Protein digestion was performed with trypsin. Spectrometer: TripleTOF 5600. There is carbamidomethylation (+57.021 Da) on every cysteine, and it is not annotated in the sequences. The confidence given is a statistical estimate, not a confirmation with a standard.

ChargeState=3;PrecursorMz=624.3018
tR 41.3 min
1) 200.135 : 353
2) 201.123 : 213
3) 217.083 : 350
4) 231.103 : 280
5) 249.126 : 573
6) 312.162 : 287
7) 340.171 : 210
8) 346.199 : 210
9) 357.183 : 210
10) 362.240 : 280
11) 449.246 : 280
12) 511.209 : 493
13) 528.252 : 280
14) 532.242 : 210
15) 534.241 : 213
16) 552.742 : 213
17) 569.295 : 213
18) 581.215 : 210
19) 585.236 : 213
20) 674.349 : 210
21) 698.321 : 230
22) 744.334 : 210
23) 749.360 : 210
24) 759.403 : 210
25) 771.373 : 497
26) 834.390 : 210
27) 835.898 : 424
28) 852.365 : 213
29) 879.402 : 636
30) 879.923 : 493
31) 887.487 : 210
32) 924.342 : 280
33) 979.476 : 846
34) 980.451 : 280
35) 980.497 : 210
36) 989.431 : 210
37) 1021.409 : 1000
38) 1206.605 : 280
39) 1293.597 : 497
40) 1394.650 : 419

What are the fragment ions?
| m/z | ion |
|---|---|
| 201.123 | b2 |
| 362.240 | y3 |
| 749.360 | y6 |
| 771.373 | y13(2+) |
| 835.898 | y14(2+) |
| 879.402 | y15(2+) |
| 979.476 | y8 |
| 1206.605 | y10 |
| 1293.597 | y11 |
| 1394.650 | y12 |

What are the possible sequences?
1. ISEFTSNLTEEEEKSK (99%)

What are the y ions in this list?
y3, y6, y8, y10, y11, y12, y13, y14 and y15.

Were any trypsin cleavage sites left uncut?
It contains 1, located after K14.